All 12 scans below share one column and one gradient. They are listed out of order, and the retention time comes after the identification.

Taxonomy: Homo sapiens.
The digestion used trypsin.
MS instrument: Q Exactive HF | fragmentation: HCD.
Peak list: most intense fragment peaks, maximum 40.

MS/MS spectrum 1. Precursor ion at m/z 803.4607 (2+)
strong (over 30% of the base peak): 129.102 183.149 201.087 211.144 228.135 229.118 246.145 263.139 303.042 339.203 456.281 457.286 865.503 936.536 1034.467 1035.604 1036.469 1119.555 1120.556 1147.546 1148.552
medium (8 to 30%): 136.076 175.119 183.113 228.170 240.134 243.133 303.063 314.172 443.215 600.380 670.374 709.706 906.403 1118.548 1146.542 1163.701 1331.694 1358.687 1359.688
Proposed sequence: AELEKVAHQLQALR (confidence 0.99)
Assigned peaks:
mz,ion
175.119,y1+
600.380,y5+
865.503,y7+
936.536,y8+
1035.604,y9+
1163.701,y10+
201.087,b2+
314.172,b3+
443.215,b4+
670.374,b6+
Retention time: 54.1 min

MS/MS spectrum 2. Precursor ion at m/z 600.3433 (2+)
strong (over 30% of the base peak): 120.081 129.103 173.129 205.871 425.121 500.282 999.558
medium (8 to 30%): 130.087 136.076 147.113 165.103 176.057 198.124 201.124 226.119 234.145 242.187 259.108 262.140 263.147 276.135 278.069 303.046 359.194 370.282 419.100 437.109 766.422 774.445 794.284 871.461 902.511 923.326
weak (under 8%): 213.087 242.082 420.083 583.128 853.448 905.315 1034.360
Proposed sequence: SLPQVERGVSK (confidence 0.99)
Assigned peaks:
mz,ion
147.113,y1+
234.145,y2+
774.445,y7+
902.511,y8+
999.558,y9+
500.282,y9++
201.124,b2+
129.103,y1-H2O+
130.087,y1-NH3+
173.129,a2+
Retention time: 23.1 min

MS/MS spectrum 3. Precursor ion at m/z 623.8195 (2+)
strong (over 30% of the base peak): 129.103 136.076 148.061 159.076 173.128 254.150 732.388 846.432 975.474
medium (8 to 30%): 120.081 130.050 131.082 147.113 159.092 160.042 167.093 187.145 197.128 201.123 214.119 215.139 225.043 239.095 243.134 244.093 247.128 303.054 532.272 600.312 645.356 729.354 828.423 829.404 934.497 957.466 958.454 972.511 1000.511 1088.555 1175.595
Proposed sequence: ASLENSLREVE (confidence 0.99)
Assigned peaks:
mz,ion
148.061,y1+
247.128,y2+
532.272,y4+
645.356,y5+
732.388,y6+
846.432,y7+
975.474,y8+
1088.555,y9+
1175.595,y10+
159.076,b2+
1000.511,b9+
130.050,y1-H2O+
828.423,y7-H2O+
829.404,y7-NH3+
957.466,y8-H2O+
958.454,y8-NH3+
254.150,b3-H2O+
131.082,a2+
972.511,a9+
173.128,SL-CO internal
201.123,SL internal
215.139,LE-CO internal
243.134,LE internal
244.093,EN internal
Retention time: 41.0 min

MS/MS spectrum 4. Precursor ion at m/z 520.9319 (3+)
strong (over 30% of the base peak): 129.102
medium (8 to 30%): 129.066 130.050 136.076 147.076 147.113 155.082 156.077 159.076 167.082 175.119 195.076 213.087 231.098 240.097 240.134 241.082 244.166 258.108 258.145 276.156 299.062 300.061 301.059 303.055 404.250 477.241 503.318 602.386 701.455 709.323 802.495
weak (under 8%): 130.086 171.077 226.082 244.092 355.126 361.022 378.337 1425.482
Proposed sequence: EEQENETVVVKEK (confidence 0.98)
Assigned peaks:
mz,ion
147.113,y1+
276.156,y2+
404.250,y3+
503.318,y4+
602.386,y5+
701.455,y6+
802.495,y7+
129.102,y1-H2O+
130.086,y1-NH3+
258.145,y2-H2O+
241.082,b2-H2O+
231.098,a2+
Retention time: 18.9 min

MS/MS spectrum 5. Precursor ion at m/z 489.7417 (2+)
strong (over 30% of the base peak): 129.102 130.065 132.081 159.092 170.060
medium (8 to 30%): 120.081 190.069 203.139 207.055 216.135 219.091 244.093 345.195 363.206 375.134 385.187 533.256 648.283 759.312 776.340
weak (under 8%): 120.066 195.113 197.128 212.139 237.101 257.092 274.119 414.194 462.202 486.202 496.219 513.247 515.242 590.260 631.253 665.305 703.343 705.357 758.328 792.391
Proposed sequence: WSKMDQLA (confidence 0.99)
Assigned peaks:
mz,ion
203.139,y2+
705.357,y6+
792.391,y7+
274.119,b2+
533.256,b4+
648.283,b5+
776.340,b6+
385.187,b3-NH3+
515.242,b4-H2O+
631.253,b5-NH3+
758.328,b6-H2O+
759.312,b6-NH3+
375.134,MDQ internal
462.202,SKMD internal
159.092,imm. W
Retention time: 36.2 min

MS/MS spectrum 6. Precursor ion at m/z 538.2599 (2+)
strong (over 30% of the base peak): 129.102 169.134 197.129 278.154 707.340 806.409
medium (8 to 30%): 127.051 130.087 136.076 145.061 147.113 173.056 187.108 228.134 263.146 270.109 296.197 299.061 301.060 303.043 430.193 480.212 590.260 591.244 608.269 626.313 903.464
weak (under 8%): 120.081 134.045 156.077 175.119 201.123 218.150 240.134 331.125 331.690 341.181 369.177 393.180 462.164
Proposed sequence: GDPVVQSDMK (confidence 0.99)
Assigned peaks:
mz,ion
147.113,y1+
278.154,y2+
393.180,y3+
480.212,y4+
608.269,y5+
707.340,y6+
806.409,y7+
903.464,y8+
173.056,b2+
270.109,b3+
369.177,b4+
129.102,y1-H2O+
130.087,y1-NH3+
590.260,y5-H2O+
591.244,y5-NH3+
145.061,a2+
341.181,a4+
169.134,PV-CO internal
197.129,PV internal
228.134,VQ internal
296.197,PVV internal
331.125,QSD internal
430.193,VQSD internal
462.164,QSDM internal
626.313,PVVQSD internal
Retention time: 22.2 min

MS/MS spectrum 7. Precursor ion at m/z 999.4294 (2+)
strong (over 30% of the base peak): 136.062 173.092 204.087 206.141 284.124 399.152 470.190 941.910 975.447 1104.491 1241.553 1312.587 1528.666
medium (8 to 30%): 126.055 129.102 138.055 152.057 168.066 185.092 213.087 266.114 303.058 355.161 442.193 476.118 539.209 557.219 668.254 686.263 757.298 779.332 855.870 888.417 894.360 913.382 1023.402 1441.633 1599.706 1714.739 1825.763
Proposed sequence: DPADASEAHESSSRGEAGAPG (confidence 0.99)
Assigned peaks:
mz,ion
173.092,y2+
888.417,y10+
975.447,y11+
1104.491,y12+
1241.553,y13+
1312.587,y14+
1441.633,y15+
1528.666,y16+
1599.706,y17+
1714.739,y18+
941.910,y20++
213.087,b2+
284.124,b3+
399.152,b4+
470.190,b5+
557.219,b6+
686.263,b7+
757.298,b8+
894.360,b9+
1023.402,b10+
1825.763,b19+
913.382,b19++
266.114,b3-H2O+
539.209,b6-H2O+
668.254,b7-H2O+
185.092,a2+
442.193,a5+
355.161,PADA internal
Retention time: 16.9 min

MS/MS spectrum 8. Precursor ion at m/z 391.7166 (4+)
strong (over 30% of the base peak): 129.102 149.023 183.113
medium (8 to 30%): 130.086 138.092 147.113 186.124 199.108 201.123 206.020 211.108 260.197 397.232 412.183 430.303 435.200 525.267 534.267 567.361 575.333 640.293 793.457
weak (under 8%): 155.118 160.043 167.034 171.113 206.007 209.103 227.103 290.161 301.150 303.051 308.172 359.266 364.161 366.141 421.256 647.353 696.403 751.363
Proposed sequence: EVEGKDLPEHAVLK (confidence 0.99)
Assigned peaks:
mz,ion
147.113,y1+
260.197,y2+
359.266,y3+
430.303,y4+
567.361,y5+
696.403,y6+
793.457,y7+
397.232,y7++
575.333,y10++
129.102,y1-H2O+
130.086,y1-NH3+
211.108,b2-H2O+
525.267,b5-H2O+
640.293,b6-H2O+
201.123,a2+
301.150,GKD internal
308.172,HAV internal
364.161,PEH internal
421.256,HAVL internal
435.200,PEHA internal
534.267,PEHAV internal
647.353,PEHAVL internal
Retention time: 26.3 min

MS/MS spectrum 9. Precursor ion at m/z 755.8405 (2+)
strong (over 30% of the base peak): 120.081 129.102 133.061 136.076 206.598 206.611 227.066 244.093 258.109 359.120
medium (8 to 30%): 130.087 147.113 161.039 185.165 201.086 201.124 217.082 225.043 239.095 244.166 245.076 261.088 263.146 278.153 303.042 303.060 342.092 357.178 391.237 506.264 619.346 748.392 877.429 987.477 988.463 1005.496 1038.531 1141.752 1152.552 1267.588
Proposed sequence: DQDFQEELDLMK (confidence 0.99)
Assigned peaks:
mz,ion
147.113,y1+
278.153,y2+
391.237,y3+
506.264,y4+
619.346,y5+
748.392,y6+
877.429,y7+
1005.496,y8+
1152.552,y9+
1267.588,y10+
244.093,b2+
359.120,b3+
129.102,y1-H2O+
130.087,y1-NH3+
987.477,y8-H2O+
988.463,y8-NH3+
227.066,b2-NH3+
342.092,b3-NH3+
258.109,QE internal
120.081,imm. F
Retention time: 54.7 min

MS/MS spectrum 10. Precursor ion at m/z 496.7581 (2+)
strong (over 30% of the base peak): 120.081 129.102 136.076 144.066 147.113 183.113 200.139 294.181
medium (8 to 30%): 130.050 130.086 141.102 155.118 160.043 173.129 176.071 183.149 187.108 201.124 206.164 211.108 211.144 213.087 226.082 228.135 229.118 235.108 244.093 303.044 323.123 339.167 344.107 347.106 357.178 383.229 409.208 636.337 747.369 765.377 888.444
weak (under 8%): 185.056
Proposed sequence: NLENIDFK (confidence 0.99)
Assigned peaks:
mz,ion
147.113,y1+
294.181,y2+
409.208,y3+
636.337,y5+
765.377,y6+
228.135,b2+
357.178,b3+
129.102,y1-H2O+
130.086,y1-NH3+
747.369,y6-H2O+
211.108,b2-NH3+
339.167,b3-H2O+
200.139,a2+
201.124,ID-CO internal
226.082,EN-H2O internal
229.118,ID internal
244.093,EN internal
120.081,imm. F
Retention time: 40.0 min

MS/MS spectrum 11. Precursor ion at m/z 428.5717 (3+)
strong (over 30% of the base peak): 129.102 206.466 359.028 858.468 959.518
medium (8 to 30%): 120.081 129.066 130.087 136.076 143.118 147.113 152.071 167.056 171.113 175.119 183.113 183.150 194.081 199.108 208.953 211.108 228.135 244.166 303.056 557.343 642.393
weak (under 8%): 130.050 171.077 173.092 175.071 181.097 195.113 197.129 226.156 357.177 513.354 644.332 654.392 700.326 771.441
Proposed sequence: VQPTSEERIPK (confidence 0.99)
Assigned peaks:
mz,ion
147.113,y1+
244.166,y2+
513.354,y4+
642.393,y5+
771.441,y6+
858.468,y7+
959.518,y8+
228.135,b2+
129.102,y1-H2O+
130.087,y1-NH3+
226.156,y2-H2O+
211.108,b2-NH3+
700.326,PTSEER internal
Retention time: 19.8 min

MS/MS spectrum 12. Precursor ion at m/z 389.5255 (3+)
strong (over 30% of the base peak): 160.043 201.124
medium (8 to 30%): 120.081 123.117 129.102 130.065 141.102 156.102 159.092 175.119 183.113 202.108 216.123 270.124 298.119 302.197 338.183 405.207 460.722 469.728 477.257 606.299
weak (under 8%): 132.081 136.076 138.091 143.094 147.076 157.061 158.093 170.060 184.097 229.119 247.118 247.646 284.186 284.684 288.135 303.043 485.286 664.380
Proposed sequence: DLEWERYR (confidence 0.99)
Assigned peaks:
mz,ion
175.119,y1+
338.183,y2+
247.646,y3++
405.207,y5++
469.728,y6++
229.119,b2+
158.093,y1-NH3+
477.257,y3-NH3+
606.299,y4-NH3+
460.722,y6-H2O++
201.124,a2+
136.076,imm. Y
159.092,imm. W
Retention time: 39.5 min